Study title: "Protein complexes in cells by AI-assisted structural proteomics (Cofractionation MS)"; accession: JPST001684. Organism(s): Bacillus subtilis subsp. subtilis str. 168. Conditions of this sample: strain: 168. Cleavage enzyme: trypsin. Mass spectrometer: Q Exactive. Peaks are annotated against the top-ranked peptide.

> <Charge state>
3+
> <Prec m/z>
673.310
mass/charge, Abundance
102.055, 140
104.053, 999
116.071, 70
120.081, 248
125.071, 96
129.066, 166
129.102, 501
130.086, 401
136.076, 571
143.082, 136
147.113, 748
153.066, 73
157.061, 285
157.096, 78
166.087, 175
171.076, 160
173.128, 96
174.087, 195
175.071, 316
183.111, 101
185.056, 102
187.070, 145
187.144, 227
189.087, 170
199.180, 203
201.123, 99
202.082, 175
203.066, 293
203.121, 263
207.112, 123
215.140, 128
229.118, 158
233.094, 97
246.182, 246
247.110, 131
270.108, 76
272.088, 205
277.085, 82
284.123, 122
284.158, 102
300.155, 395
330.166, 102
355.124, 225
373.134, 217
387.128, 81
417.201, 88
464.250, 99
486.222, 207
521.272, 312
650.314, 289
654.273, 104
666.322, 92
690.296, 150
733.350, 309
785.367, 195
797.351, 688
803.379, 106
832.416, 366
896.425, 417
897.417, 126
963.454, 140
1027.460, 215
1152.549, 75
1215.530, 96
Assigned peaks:
104.053	Imm-M
147.113	y1
797.351	y7
129.102	y1-H2O
896.425	y8
130.086	y1-NH3
300.155	IDA internal
175.071	a2
521.272	y5
733.350	y7-CH4SO
203.066	b2
650.314	y6
246.182	y2
187.144	TI-CO internal
373.134	b4-H2O
1027.460	y9
486.222	b5-H2O
272.088	b3-H2O
785.367	b8-H2O
189.087	ST internal
171.076	ST-H2O internal
229.118	ID internal
690.296	b7
187.070	DA internal
102.055	Imm-E
247.110	VM(+15.99) internal
215.140	TI internal
803.379	b8
330.166	TID internal
185.056	b2-H2O
183.111	LS-H2O internal
201.123	LS internal
464.250	y4
233.094	TM internal
173.128	LS-CO internal
1215.530	y11
277.085	M(+15.99)E internal
Best match: N(+0.98)SSTIDALSTMVM(+15.99)EGSMVK
Estimated confidence: 98%
Mods: deamidation on N1 and oxidation on M13
Monoisotopic mass: 2016.9054 Da
Backbone bonds with an ion: 11 of 18
From protein: Glyceraldehyde-3-phosphate dehydrogenase 1 (gapA, P09124)
Location: 290-308
Protein's organism: Bacillus subtilis
Measured neutral mass: 2016.908 Da